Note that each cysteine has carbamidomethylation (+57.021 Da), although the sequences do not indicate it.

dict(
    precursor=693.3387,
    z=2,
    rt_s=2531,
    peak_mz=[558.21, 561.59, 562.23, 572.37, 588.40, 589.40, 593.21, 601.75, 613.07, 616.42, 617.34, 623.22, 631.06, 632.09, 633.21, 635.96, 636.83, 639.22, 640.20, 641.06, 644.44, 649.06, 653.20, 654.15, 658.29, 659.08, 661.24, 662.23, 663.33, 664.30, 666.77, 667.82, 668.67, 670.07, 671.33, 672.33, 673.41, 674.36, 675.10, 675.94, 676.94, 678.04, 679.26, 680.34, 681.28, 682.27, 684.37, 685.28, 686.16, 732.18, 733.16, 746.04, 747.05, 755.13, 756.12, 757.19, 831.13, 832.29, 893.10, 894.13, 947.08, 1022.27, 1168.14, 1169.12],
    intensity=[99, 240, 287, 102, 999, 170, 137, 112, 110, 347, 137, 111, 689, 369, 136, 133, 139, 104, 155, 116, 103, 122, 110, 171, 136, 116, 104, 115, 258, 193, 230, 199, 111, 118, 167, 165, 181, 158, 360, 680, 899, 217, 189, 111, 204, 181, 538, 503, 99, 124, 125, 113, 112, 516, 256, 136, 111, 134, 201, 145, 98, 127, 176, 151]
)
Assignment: PGPLQFDGPGSDAK
Confidence in the match: 45%
Observed mass: 1384.663 Da
Fragment ions: y12²⁺ = 616.42, b6-NH3 = 623.22, y7 = 631.06, y7 M+1 = 632.09, b6 = 640.20, parent-H2O²⁺ = 684.37, y8 = 746.04, b7 = 755.13, b7 M+1 = 756.12, y9 = 893.10, y9 M+1 = 894.13

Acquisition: Digestion of the proteins employed trypsin. Spectra were acquired by CID fragmentation. The fragment scans are low resolution (about ±0.5 m/z).